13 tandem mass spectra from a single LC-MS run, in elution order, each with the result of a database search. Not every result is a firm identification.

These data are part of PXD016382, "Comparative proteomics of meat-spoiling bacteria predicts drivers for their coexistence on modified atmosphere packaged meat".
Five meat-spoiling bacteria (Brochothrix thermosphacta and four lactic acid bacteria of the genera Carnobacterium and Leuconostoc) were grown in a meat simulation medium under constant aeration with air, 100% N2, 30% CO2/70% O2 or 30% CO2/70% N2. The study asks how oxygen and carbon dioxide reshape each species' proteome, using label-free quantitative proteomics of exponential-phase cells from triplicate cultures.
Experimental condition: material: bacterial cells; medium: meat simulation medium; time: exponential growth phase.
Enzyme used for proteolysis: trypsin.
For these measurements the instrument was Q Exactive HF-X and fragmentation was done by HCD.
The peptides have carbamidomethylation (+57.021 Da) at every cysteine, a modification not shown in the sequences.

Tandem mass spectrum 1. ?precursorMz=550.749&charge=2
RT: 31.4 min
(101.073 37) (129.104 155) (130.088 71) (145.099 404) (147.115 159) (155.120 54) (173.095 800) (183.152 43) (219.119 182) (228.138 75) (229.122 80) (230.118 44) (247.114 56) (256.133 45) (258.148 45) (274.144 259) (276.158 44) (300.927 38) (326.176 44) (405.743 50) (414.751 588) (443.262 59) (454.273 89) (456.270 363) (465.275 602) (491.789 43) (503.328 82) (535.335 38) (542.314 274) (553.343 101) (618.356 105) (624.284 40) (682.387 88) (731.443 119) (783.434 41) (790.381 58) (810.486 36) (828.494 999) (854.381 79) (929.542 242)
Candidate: M[Oxidation]VTEWGM[Oxidation]SK
Estimated probability: 0.90
PTMs: oxidation on M1 and oxidation on M7
Matched intensity: 9%
Protein: ATP-dependent zinc metalloprotease FtsH (ftsH, A0A1D2KGM4)
Peak assignments:
ion	m/z
y1-NH3	130.088
y1	147.115
a2	219.119
b2	247.114
y5	624.284
y7	854.381

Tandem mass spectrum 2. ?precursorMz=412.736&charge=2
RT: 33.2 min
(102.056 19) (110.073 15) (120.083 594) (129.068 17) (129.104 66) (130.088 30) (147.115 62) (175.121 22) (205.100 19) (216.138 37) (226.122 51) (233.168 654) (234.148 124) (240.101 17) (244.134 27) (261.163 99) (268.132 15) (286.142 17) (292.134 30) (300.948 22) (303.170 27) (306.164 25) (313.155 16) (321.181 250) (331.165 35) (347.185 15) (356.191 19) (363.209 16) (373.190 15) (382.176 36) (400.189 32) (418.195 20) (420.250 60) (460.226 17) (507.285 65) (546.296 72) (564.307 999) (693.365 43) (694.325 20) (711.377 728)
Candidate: IFGSVSSK
Estimated probability: 0.99
PTMs: none
Matched intensity: 92%
Protein: Large ribosomal subunit protein bL9 (rplI, A0A1D2L124)
Peak assignments:
ion	m/z
immonium F	120.083
y1-H2O	129.104
y1-NH3	130.088
y1	147.115
internal FG	205.100
y2-H2O	216.138
internal GSV-H2O	226.122
a2	233.168
y2	234.148
internal GSV	244.134
b2	261.163
internal FGS	292.134
y3-H2O	303.170
y3	321.181
internal GSVS	331.165
y7-H2O++	347.185
y7++	356.191
y4	420.250
y5	507.285
y6-H2O	546.296
y6	564.307
y7-H2O	693.365
y7	711.377

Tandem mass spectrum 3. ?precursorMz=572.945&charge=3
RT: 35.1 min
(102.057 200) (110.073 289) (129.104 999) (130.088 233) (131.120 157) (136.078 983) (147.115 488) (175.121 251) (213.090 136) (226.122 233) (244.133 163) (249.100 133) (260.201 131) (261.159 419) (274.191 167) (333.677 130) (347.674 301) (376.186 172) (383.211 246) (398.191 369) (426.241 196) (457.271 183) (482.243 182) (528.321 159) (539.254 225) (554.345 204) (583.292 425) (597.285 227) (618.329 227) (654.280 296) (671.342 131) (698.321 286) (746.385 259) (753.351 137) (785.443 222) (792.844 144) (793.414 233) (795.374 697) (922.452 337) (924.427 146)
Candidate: YNRYPVEPDTSGYR
Estimated probability: 0.99
PTMs: none
Matched intensity: 42%
Protein: ATP-dependent helicase/nuclease subunit A (addA, A0A291KE63)
Peak assignments:
ion	m/z
immonium E	102.057
immonium Y	136.078
y1	175.121
b5++	347.674
y7++	398.191
y4	482.243
y5	583.292
b4	597.285
y6	698.321
b6	793.414
y7	795.374
b7	922.452
y8	924.427
Further peaks fit a co-eluting peptide: IQQHYYEVDYDNK (3+), giving y1 147.115, y2 261.159, y3 376.186, y4 539.254, y5 654.280, y6 753.351

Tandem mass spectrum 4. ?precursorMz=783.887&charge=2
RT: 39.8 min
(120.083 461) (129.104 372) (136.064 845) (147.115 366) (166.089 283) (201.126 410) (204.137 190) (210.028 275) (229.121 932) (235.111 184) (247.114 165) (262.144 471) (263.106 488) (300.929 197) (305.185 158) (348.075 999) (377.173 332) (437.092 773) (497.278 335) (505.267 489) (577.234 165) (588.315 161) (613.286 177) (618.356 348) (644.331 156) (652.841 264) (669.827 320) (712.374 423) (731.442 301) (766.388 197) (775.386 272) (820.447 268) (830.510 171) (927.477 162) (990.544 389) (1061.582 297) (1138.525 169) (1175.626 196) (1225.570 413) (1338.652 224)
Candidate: FDENACVIIKDDK
Estimated probability: 0.99
PTMs: only the fixed ones
Matched intensity: 41%
Protein: Large ribosomal subunit protein uL14 (rplNA, A0A1D2JVB3)
Peak assignments:
ion	m/z
immonium F	120.083
y1-H2O	129.104
y1	147.115
a2	235.111
y2	262.144
b2	263.106
y3	377.173
y4	505.267
b5	577.234
y10++	588.315
y5	618.356
y11-NH3++	644.331
y11++	652.841
y6	731.442
y7	830.510
y8	990.544
y9	1061.582
y10	1175.626

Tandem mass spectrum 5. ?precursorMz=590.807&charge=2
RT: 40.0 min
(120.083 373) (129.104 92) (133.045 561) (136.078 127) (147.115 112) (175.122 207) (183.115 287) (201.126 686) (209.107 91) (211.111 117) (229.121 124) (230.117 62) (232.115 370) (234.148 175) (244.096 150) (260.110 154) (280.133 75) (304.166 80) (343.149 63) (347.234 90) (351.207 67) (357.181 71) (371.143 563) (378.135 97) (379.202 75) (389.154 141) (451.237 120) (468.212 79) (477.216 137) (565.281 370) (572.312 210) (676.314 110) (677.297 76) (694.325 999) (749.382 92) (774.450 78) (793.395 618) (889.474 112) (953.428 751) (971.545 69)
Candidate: GSFDDATVAAVK
Estimated probability: 0.90
PTMs: none
Matched intensity: 8%
Peak assignments:
ion	m/z
immonium F	120.083
y1	147.115
y8-NH3++	379.202
y8	774.450
y9	889.474

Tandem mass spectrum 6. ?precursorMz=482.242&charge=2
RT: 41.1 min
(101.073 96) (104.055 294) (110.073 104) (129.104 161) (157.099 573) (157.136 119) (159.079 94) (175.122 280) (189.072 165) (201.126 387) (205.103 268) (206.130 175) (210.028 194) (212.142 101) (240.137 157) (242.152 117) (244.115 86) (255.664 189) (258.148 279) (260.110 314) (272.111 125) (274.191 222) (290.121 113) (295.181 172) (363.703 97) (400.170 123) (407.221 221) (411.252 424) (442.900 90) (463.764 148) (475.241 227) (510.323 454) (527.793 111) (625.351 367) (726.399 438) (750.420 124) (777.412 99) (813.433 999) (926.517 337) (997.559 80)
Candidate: DIM[Oxidation]LPCAK
Estimated probability: 0.60
Peak assignments:
ion	m/z
immonium M	104.055
a2	201.126
y4	475.241

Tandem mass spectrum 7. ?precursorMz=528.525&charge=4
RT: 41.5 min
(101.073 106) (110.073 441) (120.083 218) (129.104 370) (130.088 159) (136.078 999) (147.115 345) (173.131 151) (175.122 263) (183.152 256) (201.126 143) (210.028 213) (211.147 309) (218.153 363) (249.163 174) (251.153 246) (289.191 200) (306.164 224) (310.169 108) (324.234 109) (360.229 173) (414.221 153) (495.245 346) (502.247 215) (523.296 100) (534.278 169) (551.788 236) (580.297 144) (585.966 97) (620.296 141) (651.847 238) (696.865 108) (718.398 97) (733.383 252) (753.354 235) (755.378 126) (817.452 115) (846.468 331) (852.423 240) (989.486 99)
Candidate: RNM[Oxidation]TSLDFAEITTNKPEK
Estimated probability: 0.90
PTMs: oxidation on M3
Matched intensity: 30%
Protein: Large ribosomal subunit protein uL2 (rplB, A0A1D2JV97)
Peak assignments:
ion	m/z
immonium F	120.083
y1-H2O	129.104
y1-NH3	130.088
b2++	136.078
y1	147.115
y4++	251.153
b15+++	580.297
y12++	696.865
y7	817.452

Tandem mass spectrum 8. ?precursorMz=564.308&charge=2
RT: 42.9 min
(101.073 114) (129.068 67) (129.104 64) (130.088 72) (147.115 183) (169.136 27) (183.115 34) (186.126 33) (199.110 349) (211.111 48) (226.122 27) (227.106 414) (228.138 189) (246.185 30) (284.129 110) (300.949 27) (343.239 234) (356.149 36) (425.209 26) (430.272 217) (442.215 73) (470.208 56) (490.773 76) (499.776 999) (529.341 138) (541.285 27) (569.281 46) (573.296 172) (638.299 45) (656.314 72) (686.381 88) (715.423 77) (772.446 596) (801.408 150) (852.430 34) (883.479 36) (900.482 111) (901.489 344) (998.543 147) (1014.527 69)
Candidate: INVDLPEEAK
Estimated probability: 0.99
PTMs: none
Matched intensity: 21%
Peak assignments:
ion	m/z
y1-H2O	129.104
y1-NH3	130.088
y1	147.115
b2-NH3	211.111
b2	228.138
b4-NH3	425.209
y5	573.296
y6	686.381
y7	801.408
y8	900.482
y9	1014.527
Further peaks fit a co-eluting peptide: GAPEGWVSPVK (2+), giving b2 129.068, b3 226.122, y2 246.185, y3 343.239, y4 430.272, y5 529.341, y6 715.423, y7 772.446, y8 901.489, y9 998.543

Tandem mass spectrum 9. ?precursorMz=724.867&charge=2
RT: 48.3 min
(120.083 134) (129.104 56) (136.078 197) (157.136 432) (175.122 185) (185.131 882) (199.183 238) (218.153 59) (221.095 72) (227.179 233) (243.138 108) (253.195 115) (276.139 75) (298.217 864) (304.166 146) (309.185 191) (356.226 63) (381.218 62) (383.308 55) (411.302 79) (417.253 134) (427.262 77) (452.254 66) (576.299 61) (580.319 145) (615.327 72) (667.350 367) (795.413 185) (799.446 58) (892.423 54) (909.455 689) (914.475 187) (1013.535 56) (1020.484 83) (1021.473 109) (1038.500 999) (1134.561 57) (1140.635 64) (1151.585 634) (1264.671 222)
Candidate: YGTNVDALYAYAK
Estimated probability: 0.90
PTMs: none
Matched intensity: 10%
Peak assignments:
ion	m/z
y1-H2O	129.104
immonium Y	136.078
y2	218.153
b2	221.095
y3	381.218
y4	452.254
y5	615.327
y7	799.446
y8	914.475
y9	1013.535
Further peaks fit a co-eluting peptide: ALLLENQSYIER (2+), giving y1 175.122, b2 185.131, b3 298.217, y2 304.166, b4 411.302, y3 417.253, y4 580.319, y5 667.350, y6 795.413, y7 909.455, y8 1038.500, y9 1151.585, y10 1264.671

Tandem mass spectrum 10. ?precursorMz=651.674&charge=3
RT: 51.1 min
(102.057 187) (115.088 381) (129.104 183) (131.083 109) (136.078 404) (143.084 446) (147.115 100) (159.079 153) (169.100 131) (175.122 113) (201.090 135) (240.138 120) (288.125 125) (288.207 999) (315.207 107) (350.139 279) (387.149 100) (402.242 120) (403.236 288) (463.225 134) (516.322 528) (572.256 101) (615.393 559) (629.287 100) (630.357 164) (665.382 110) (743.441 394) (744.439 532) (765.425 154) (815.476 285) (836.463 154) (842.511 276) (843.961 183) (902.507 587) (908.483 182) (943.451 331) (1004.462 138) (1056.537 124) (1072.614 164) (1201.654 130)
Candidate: GYDHVYTPALANVELYK
Estimated probability: 0.90
PTMs: none
Matched intensity: 16%
Protein: Threonine--tRNA ligase (thrS, A0A2X0S0J4)
Peak assignments:
ion	m/z
immonium E	102.057
y1-H2O	129.104
immonium Y	136.078
y1	147.115
b5	572.256
y6	765.425
y7	836.463
b9	1004.462
y11-NH3	1201.654

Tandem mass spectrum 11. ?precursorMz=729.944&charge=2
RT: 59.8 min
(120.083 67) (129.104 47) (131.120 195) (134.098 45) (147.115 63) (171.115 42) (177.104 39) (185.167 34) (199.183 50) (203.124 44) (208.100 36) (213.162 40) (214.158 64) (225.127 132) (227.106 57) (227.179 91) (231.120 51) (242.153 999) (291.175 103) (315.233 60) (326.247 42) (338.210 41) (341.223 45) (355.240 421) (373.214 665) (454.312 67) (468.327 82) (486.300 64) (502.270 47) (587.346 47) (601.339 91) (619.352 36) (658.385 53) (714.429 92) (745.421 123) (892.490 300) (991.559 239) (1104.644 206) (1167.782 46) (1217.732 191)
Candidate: LQILVFSATIPEK
Estimated probability: 0.99
PTMs: none
Matched intensity: 81%
Protein: DEAD-box ATP-dependent RNA helicase CshB (cshB, A0A1D2K914)
Peak assignments:
ion	m/z
immonium F	120.083
y1-H2O	129.104
y1	147.115
internal LV-CO	185.167
internal IL-CO	199.183
internal LV	213.162
a2	214.158
b2-NH3	225.127
internal PE	227.106
internal IL	227.179
b2	242.153
internal ILV	326.247
b3-NH3	338.210
b3	355.240
y3	373.214
internal QILV	454.312
b4	468.327
y4	486.300
y5	587.346
y6	658.385
y7	745.421
y8	892.490
y9	991.559
y10	1104.644
y11	1217.732

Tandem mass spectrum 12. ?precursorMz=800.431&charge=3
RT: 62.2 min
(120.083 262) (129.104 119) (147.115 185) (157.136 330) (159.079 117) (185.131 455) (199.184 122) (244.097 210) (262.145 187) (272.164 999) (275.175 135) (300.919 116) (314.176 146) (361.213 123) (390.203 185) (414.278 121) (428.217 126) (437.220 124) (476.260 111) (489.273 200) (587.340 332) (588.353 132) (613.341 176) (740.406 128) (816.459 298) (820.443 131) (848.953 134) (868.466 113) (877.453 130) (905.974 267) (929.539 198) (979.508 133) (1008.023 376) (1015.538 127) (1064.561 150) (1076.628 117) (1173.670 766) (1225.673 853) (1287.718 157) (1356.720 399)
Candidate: TGILGFGGGPSVMPLFQHEIVDK
Estimated probability: 0.99
PTMs: none
Matched intensity: 54%
Protein: Chromate transporter (chrB, A0A1D2LU85)
Peak assignments:
ion	m/z
immonium F	120.083
y1-H2O	129.104
y1	147.115
b2	159.079
y2	262.145
b3	272.164
y3	361.213
y10++	613.341
y6	740.406
y14++	820.443
y15++	848.953
y7	868.466
y16++	877.453
y17++	905.974
y18++	979.508
y19++	1008.023
y8	1015.538
y20++	1064.561
y10	1225.673
y11	1356.720
Further peaks fit a co-eluting peptide: ALENPFLDIVVDQK (2+), giving b2 185.131, y2 275.175, b3 314.176, y3 390.203, b4 428.217, y4 489.273, y7 816.459, y8 929.539, y10 1173.670, y11 1287.718

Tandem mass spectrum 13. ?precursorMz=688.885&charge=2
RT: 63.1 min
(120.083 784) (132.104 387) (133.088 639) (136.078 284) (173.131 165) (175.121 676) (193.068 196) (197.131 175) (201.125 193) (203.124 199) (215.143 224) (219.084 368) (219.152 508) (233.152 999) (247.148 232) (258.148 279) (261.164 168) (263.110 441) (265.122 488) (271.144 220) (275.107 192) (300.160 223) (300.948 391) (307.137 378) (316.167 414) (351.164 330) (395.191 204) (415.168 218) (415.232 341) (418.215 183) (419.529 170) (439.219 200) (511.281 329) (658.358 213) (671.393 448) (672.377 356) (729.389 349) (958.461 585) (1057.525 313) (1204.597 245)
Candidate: FVNGVISNIAETI
Estimated probability: 0.90
PTMs: none
Matched intensity: 27%
Protein: Transcription antitermination protein NusB (nusB, A0A1D2K6T1)
Peak assignments:
ion	m/z
immonium F	120.083
y1	132.104
y2-H2O	215.143
a2	219.152
y2	233.152
b2	247.148
b4	418.215
y7-H2O	729.389